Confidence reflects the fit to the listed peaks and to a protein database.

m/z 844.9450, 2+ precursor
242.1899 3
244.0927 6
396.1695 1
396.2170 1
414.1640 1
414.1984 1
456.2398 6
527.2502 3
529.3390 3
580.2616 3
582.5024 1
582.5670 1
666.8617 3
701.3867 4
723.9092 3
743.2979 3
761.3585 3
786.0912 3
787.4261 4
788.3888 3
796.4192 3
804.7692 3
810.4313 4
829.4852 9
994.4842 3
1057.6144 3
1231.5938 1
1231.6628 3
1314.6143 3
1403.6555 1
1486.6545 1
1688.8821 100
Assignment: DGAITSSEVKGDLQLR
Certainty: firm, 99%
Formula: C70H121N21O27
Calculated monoisotopic mass: 1687.8741 Da
Precursor mass error: +0.8 ppm
Matched intensity: 71%
Cleavages seen: 8 of 15
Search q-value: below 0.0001
Observed mass: 1687.875 Da
Order not fixed by the main ion series: G2-A3, E8-V9, G11-D12, L13-R16
What each peak is:
242.1899 3 unassigned
244.0927 6 b3
396.1695 1 unassigned
396.2170 1 unassigned
414.1640 1 unassigned
414.1984 1 unassigned
456.2398 6 unassigned
527.2502 3 b6-H2O
529.3390 3 y4
580.2616 3 unassigned
582.5024 1 unassigned
582.5670 1 unassigned
666.8617 3 y12^2+
701.3867 4 y6
723.9092 3 unassigned
743.2979 3 unassigned
761.3585 3 unassigned
786.0912 3 unassigned
787.4261 4 y15^2+
788.3888 3 unassigned
796.4192 3 unassigned
804.7692 3 unassigned
810.4313 4 unassigned
829.4852 9 y7
994.4842 3 unassigned
1057.6144 3 y9
1231.5938 1 unassigned
1231.6628 3 y11
1314.6143 3 unassigned
1403.6555 1 unassigned
1486.6545 1 unassigned
1688.8821 100 p

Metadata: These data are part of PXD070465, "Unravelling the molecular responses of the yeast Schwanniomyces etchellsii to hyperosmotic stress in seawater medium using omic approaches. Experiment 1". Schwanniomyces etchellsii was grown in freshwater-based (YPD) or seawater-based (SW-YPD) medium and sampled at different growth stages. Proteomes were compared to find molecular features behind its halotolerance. Cells lysed, protein cleaned on 1D SDS-PAGE gel, trypsin digestion; nanoLC C18, 45 min gradient, TripleTOF 6600plus in SWATH mode, spectral library from gel slices. Experimental condition: organism: Schwanniomyces etchellsii; strain: CECT 11406; material: yeast cells. The protease used was trypsin. Acquisition was done on TripleTOF 6600+.